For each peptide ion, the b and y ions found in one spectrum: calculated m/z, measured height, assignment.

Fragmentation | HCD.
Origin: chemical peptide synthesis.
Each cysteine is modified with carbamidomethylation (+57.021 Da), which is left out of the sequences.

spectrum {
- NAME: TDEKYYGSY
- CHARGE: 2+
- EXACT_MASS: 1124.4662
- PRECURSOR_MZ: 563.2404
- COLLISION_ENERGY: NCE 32
| mass/charge | norm. int. | annotation |
| --- | --- | --- |
| 182.081 | 999 | y_1 |
| 217.082 | 360 | b_2 |
| 269.113 | 380 | y_2 |
| 326.135 | 60 | y_3 |
| 346.124 | 80 | b_3 |
| 474.219 | 50 | b_4 |
| 489.198 | 40 | y_4 |
| 637.283 | 130 | b_5 |
| 652.261 | 50 | y_5 |
| 780.356 | 130 | y_6 |
| 800.346 | 90 | b_6 |
| 857.368 | 150 | b_7 |
| 909.399 | 220 | y_7 |
| 944.400 | 110 | b_8 |
| 1024.426 | 80 | y_8 |
}

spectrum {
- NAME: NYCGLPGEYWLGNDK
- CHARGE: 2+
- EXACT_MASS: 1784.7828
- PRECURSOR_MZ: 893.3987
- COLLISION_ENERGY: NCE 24
| mass/charge | norm. int. | annotation |
| --- | --- | --- |
| 278.114 | 60 | b_2 |
| 433.204 | 70 | y_4 |
| 438.144 | 100 | b_3 |
| 448.219 | 20 | y_7++ |
| 495.166 | 120 | b_4 |
| 546.288 | 50 | y_5 |
| 589.777 | 40 | y_10++ |
| 608.250 | 180 | b_5 |
| 732.367 | 40 | y_6 |
| 754.846 | 60 | y_13++ |
| 836.377 | 20 | y_14++ |
| 891.367 | 10 | b_8 |
| 895.431 | 40 | y_7 |
| 1054.430 | 10 | b_9 |
| 1081.495 | 30 | y_9 |
| 1178.548 | 999 | y_10 |
| 1291.632 | 30 | y_11 |
| 1348.653 | 110 | y_12 |
| 1353.593 | 10 | b_11 |
| 1508.684 | 70 | y_13 |
}

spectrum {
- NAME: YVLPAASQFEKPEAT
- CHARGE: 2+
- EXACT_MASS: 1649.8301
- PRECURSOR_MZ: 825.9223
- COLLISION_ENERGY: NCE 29
| mass/charge | norm. int. | annotation |
| --- | --- | --- |
| 120.066 | 20 | y_1 |
| 191.103 | 20 | y_2 |
| 263.139 | 999 | b_2 |
| 376.223 | 110 | b_3 |
| 417.198 | 200 | y_4 |
| 473.276 | 20 | b_4 |
| 544.313 | 10 | b_5 |
| 545.293 | 130 | y_5 |
| 615.350 | 30 | b_6 |
| 638.314 | 739 | y_12++ |
| 674.336 | 60 | y_6 |
| 694.856 | 250 | y_13++ |
| 821.404 | 90 | y_7 |
| 949.463 | 40 | y_8 |
| 1036.495 | 130 | y_9 |
| 1107.532 | 110 | y_10 |
| 1178.569 | 70 | y_11 |
| 1275.622 | 490 | y_12 |
| 1388.706 | 60 | y_13 |
}

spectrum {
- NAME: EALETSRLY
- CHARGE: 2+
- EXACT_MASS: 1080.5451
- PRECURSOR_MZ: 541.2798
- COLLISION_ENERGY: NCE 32
| mass/charge | norm. int. | annotation |
| --- | --- | --- |
| 182.081 | 360 | y_1 |
| 201.087 | 300 | b_2 |
| 295.165 | 70 | y_2 |
| 314.171 | 50 | b_3 |
| 451.266 | 60 | y_3 |
| 538.298 | 320 | y_4 |
| 639.346 | 999 | y_5 |
| 768.389 | 809 | y_6 |
| 881.473 | 340 | y_7 |
| 900.479 | 40 | b_8 |
| 952.510 | 40 | y_8 |
}

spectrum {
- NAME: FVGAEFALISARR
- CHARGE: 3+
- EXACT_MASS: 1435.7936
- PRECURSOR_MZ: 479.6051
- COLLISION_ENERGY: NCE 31
| mass/charge | norm. int. | annotation |
| --- | --- | --- |
| 175.119 | 50 | y_1 |
| 247.144 | 40 | b_2 |
| 304.166 | 10 | b_3 |
| 467.285 | 50 | y_8++ |
| 489.289 | 10 | y_4 |
| 531.806 | 40 | y_9++ |
| 567.325 | 40 | y_10++ |
| 595.836 | 999 | y_11++ |
| 602.373 | 10 | y_5 |
| 645.370 | 140 | y_12++ |
}